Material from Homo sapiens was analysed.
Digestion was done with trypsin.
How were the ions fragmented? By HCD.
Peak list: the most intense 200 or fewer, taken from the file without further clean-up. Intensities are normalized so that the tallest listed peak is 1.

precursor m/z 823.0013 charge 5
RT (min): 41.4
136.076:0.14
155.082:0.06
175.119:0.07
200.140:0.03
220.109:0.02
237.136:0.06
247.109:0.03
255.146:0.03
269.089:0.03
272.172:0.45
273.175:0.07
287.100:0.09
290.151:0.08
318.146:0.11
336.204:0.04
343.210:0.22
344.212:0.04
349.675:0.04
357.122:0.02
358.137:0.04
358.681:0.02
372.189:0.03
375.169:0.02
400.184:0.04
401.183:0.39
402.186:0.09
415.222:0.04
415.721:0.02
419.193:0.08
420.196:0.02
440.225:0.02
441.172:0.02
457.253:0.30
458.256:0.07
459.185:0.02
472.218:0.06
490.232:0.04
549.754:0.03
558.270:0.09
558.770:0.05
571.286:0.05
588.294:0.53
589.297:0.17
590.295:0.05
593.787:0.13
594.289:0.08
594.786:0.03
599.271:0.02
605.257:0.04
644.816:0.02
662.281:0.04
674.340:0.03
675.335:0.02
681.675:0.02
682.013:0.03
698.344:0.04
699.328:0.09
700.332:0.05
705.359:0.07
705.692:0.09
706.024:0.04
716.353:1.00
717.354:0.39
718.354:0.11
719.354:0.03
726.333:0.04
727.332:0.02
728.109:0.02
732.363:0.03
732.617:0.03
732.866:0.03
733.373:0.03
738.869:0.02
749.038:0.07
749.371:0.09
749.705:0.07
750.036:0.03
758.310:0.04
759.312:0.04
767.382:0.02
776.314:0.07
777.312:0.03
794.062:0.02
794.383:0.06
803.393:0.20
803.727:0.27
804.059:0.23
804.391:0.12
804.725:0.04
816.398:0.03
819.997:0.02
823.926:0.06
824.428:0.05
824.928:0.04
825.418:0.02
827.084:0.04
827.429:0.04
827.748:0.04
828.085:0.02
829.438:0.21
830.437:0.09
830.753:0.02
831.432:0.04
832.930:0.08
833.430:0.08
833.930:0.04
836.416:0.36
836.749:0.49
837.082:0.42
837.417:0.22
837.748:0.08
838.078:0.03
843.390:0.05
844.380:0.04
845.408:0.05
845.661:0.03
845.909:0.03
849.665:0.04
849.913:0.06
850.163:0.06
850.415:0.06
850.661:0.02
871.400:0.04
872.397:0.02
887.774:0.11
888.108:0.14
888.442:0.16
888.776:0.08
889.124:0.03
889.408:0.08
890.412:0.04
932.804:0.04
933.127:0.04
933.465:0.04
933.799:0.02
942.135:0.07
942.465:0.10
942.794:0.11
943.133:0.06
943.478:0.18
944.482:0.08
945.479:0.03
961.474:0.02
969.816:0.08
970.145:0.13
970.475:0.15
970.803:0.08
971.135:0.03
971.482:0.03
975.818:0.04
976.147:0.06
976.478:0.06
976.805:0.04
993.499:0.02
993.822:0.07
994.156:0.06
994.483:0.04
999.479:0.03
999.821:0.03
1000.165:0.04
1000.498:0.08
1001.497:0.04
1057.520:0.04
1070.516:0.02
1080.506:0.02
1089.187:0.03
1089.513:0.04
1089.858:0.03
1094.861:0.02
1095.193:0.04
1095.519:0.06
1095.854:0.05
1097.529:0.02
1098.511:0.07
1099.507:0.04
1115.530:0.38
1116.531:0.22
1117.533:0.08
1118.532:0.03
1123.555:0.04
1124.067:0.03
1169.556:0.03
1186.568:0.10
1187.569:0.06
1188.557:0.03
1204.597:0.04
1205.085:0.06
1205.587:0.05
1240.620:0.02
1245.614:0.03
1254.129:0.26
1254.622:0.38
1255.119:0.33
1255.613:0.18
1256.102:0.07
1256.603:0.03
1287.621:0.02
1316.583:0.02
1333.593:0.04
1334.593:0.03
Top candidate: VHVNHSPSISTPAHSIPGSHAMYVPGYTAN[Deamidated]GNIQMNAPR (confidence 85%); alternatively VHVNHSPSISTPAHSIPGSHAMYVPGYTANGN[Deamidated]IQMNAPR (confidence 10%)
Too few site-determining ions to place the modification firmly.
Modified residues: deamidation on N30
Calculated mass: 4109.9589 Da
Cleavages seen: 21 of 38
Protein: Calcium-activated chloride channel regulator 2 (CLCA2, Q9UQC9)
Protein's organism: Homo sapiens
Order not shown by the fragments: V1-H2, N4-S6, P7-I16, P17-H20, P25-G26, N30-G31
Fragment annotation, assuming the first: immonium Y = 136.076, internal PG = 155.082, y1 = 175.119, b2 = 237.136, y2-17 = 255.146, y2 = 272.172, y2+i = 273.175, internal N[Deamidated]GN = 287.100, internal PGY = 318.146, b3 = 336.204, y3 = 343.210, y3+i = 344.212, internal AN[Deamidated]GN = 358.137, y6(2+) = 358.681, internal N[Deamidated]GNI = 400.184, y7(2+) = 415.222, y7(2+)+i = 415.721, internal PGYT = 419.193, internal PGYT+i = 420.196, y4-17 = 440.225, y4 = 457.253, y4+i = 458.256, internal PGYTA = 490.232, y10-17(2+) = 549.754, y10(2+) = 558.270, y10(2+)+i = 558.770, y5 = 588.294, y5+i = 589.297, y5+2i = 590.295, y11(2+) = 593.787, y11(2+)+i = 594.289, y11(2+)+2i = 594.786, internal PGYTAN[Deamidated] = 605.257, b6 = 674.340, b20(3+) = 681.675, b20(3+)+i = 682.013, y6-17 = 699.328, y6-17+i = 700.332, b21(3+) = 705.359, b21(3+)+i = 705.692, b21(3+)+2i = 706.024, y6 = 716.353, y6+i = 717.354, y6+2i = 718.354, y6+3i = 719.354, b22(3+) = 749.038, b22(3+)+i = 749.371, b22(3+)+2i = 749.705, b22(3+)+3i = 750.036, b15-18(2+) = 767.382, b23(3+) = 803.393, b23(3+)+i = 803.727, b23(3+)+2i = 804.059, b23(3+)+3i = 804.391, y7 = 829.438, y7+i = 830.437, b16(2+) = 832.930, b16(2+)+i = 833.430, b16(2+)+2i = 833.930, b24(3+) = 836.416, b24(3+)+i = 836.749, b24(3+)+2i = 837.082, b24(3+)+3i = 837.417, b26(3+) = 887.774, b26(3+)+i = 888.108, b26(3+)+2i = 888.442, b26(3+)+3i = 888.776, b27(3+) = 942.135, b27(3+)+i = 942.465, b27(3+)+2i = 942.794, b27(3+)+3i = 943.133, y8 = 943.478, y8+i = 944.482, y8+2i = 945.479, b28(3+) = 975.818, b28(3+)+i = 976.147, b28(3+)+2i = 976.478, b28(3+)+3i = 976.805, b32(3+) = 1094.861, b32(3+)+i = 1095.193, b32(3+)+2i = 1095.519, b32(3+)+3i = 1095.854, y10-17 = 1098.511, y10-17+i = 1099.507, y10 = 1115.530, y10+i = 1116.531, y10+2i = 1117.533, y10+3i = 1118.532, y11 = 1186.568, y11+i = 1187.569, b23(2+) = 1204.597, b24-17(2+) = 1245.614, b24(2+) = 1254.129, b24(2+)+i = 1254.622, b24(2+)+2i = 1255.119, b24(2+)+3i = 1255.613, y12 = 1287.621